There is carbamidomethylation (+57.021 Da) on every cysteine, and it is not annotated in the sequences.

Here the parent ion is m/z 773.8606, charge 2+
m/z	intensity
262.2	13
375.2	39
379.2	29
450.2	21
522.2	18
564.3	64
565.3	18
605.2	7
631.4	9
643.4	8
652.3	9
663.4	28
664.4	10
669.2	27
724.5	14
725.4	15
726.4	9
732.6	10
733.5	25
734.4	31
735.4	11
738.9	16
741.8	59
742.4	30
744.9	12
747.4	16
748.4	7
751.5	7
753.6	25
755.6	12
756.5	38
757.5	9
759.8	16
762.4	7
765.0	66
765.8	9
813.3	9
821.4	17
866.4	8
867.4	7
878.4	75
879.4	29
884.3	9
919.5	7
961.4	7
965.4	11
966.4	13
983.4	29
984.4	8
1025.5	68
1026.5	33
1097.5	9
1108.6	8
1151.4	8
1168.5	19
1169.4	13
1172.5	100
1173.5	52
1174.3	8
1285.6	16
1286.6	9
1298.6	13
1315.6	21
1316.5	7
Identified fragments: 379.2 y3, 450.2 y4, 564.3 y5, 663.4 y6, 734.4 y7, 821.4 y8, 878.4 y9, 1025.5 y10, 1172.5 y11, 1285.6 y12, 643.4 y12 2+, 262.2 b2, 375.2 b3, 522.2 b4, 669.2 b5, 813.3 b7, 884.3 b8, 983.4 b9, 1097.5 b10, 1168.5 b11, 1315.6 b12, 652.3 b5-NH3, 866.4 b8-H2O, 965.4 b9-H2O, 966.4 b9-NH3, 1151.4 b11-NH3, 1298.6 b12-NH3, 765.0 precursor-H2O 2+, 565.3 y5 M+1, 664.4 y6 M+1, 735.4 y7 M+1, 879.4 y9 M+1, 984.4 b9 M+1, 1026.5 y10 M+1, 1169.4 b11 M+1, 1173.5 y11 M+1, 1286.6 y12 M+1, 1316.5 b12 M+1
Ranked matches:
- M(ox)NLFM(ox)GSAVNAFGR (99%)
Modified residues: oxidation on M1 and oxidation on M5
Formula: C66H103N19O20S2
Calculated monoisotopic mass: 1545.7068 Da
Bonds covered: 11 of 13
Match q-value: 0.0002
From protein: Lipoxygenase (KP509_38G012900, A0A8T2Q1X5)
Location: 319-332

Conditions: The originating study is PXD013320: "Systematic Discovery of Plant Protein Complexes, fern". Source organism: Ceratopteris richardii. Conditions of this sample: run type: fraction series; material: frond extract; extract: native extract, size exclusion chromatography. Digestion enzyme: trypsin. Instrument for these spectra: Orbitrap Fusion. Fragments were measured at unit resolution, so match them within 0.5 m/z.